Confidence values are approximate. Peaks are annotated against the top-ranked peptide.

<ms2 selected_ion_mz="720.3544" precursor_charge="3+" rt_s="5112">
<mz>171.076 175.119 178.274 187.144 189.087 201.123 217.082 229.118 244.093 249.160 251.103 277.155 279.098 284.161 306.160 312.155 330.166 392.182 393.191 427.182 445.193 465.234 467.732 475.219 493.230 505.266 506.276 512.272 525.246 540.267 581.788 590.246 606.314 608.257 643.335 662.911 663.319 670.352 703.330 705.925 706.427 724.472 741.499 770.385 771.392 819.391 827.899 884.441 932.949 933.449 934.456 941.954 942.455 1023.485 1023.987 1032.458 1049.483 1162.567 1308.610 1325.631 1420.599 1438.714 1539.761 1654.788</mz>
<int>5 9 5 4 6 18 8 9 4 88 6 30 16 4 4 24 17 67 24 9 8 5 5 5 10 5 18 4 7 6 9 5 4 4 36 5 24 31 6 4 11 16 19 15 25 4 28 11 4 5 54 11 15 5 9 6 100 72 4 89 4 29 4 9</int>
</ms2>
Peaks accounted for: y1 +R (175.119), y2 +M (306.160), y3 +S (393.191), y4 +L (506.276), y5 +H (643.335), y6 +Q (771.392), y7 +Y (934.456), y7^2 (467.732), y8 +D (1049.483), y8^2 (525.246), y9 +I (1162.567), y9^2 (581.788), y10 +Y (1325.631), y10^2 (663.319), y11 +I (1438.714), y12 +T (1539.761), y12^2 (770.385), y13 +N[Deamidated] (1654.788), y13^2 (827.899), y14^2 +L (884.441), y15^2 +D (941.954), y16^2 +Y (1023.485), b2 +IY (277.155), b3 +D (392.182), b4 +L (505.266), y8-NH3 (1032.458), y10-NH3 (1308.610), y13-NH3^2 (819.391), y15-H2O^2 (932.949), y15-NH3^2 (933.449), b6-H2O (703.330), a2 (249.160), internal-N[Deamidated]T-CO (189.087), internal-LS (201.123), internal-N[Deamidated]T (217.082), internal-DL (229.118), internal-YD-CO (251.103), internal-YD (279.098), internal-LN[Deamidated]T-H2O (312.155), internal-LN[Deamidated]T (330.166), internal-DLN[Deamidated]T (445.193), internal-N[Deamidated]TIY (493.230), y15^2 13C (942.455), y16^2 13C (1023.987)
Match: IYDLN[Deamidated]TIYIDYQHLSMR, 0.99
Elemental formula: C98H147N23O30S; Monoisotopic mass: 2158.0405 Da; Precursor error: +0.4 ppm; Cleavages seen: 16 of 16; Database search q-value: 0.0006; Protein: DNA replication licensing factor MCM6 (MCM6, P53091); Residues: 145-161; Species: Saccharomyces cerevisiae; Precursor neutral mass: 2158.041 Da

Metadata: Organism of origin: Saccharomyces cerevisiae. The digestion used trypsin. The instrument was Orbitrap Fusion Lumos.